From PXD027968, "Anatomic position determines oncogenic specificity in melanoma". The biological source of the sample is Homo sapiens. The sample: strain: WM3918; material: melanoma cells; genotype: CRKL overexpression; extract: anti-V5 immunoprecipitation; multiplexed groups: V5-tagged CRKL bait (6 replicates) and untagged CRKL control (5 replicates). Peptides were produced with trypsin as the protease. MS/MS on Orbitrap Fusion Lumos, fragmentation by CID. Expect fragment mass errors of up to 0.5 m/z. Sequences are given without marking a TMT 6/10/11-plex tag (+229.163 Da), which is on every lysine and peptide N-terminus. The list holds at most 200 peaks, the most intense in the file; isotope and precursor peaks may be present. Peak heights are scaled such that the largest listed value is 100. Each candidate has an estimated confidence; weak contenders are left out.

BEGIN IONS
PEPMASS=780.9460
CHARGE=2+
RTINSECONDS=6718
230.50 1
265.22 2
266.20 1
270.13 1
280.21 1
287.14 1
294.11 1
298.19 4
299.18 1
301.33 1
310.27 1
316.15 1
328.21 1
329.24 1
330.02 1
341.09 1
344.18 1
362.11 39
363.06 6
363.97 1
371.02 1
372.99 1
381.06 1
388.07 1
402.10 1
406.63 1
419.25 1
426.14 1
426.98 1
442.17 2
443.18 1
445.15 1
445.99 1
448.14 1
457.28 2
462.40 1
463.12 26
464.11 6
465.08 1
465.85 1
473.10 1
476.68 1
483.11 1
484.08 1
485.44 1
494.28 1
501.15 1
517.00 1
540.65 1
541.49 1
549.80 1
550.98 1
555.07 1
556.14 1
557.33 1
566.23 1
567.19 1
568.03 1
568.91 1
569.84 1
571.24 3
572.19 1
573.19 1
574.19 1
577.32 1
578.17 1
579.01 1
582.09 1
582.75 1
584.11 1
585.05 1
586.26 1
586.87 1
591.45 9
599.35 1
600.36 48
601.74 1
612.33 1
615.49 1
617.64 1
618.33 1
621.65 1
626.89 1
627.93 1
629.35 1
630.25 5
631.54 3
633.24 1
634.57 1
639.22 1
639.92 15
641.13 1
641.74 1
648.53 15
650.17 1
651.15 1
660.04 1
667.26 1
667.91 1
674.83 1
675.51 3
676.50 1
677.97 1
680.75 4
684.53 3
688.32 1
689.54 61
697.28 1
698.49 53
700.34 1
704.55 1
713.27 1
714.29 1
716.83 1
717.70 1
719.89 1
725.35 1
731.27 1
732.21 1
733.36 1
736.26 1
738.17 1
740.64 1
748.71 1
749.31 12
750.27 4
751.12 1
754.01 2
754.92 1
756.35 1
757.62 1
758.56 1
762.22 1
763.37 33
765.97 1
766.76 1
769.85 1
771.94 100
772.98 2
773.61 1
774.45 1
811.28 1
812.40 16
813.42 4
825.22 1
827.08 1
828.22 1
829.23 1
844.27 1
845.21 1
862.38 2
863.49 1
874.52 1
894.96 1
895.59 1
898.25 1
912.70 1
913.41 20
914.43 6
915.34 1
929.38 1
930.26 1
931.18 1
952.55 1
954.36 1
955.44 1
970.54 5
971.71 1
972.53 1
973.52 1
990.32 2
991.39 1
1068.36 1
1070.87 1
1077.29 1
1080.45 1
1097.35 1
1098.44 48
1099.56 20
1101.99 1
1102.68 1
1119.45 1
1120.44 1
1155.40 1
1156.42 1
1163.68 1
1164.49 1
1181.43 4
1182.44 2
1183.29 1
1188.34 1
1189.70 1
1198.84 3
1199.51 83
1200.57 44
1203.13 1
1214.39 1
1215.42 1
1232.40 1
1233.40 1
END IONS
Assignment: VLEQLTGQTPVF - 99%
PTMs: only the fixed ones | Formula: C69[13C]4H118N15[15N]O21 | Explained intensity: 61% | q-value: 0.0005 | Protein match: Large ribosomal subunit protein uL5 (RPL11, P62913) | Location: 39-50 | Taxon: Homo sapiens | Cleavage: one end was not made by the enzyme | Order not fixed by the main ion series: V1-E3, P10-F12
Assignments: 362.11 y3; 363.06 y3 M+1; 463.12 y4; 464.11 y4 M+1; 571.24 b3; 572.19 b3 M+1; 591.45 y5; 630.25 y6-H2O; 648.53 y6; 749.31 y7; 750.27 y7 M+1; 771.94 p-H2O²⁺; 812.40 b5; 813.42 b5 M+1; 862.38 y8; 863.49 y8 M+1; 913.41 b6; 914.43 b6 M+1; 970.54 b7; 971.71 b7 M+1; 1098.44 b8; 1099.56 b8 M+1; 1181.43 b9-H2O; 1199.51 b9; 1200.57 b9 M+1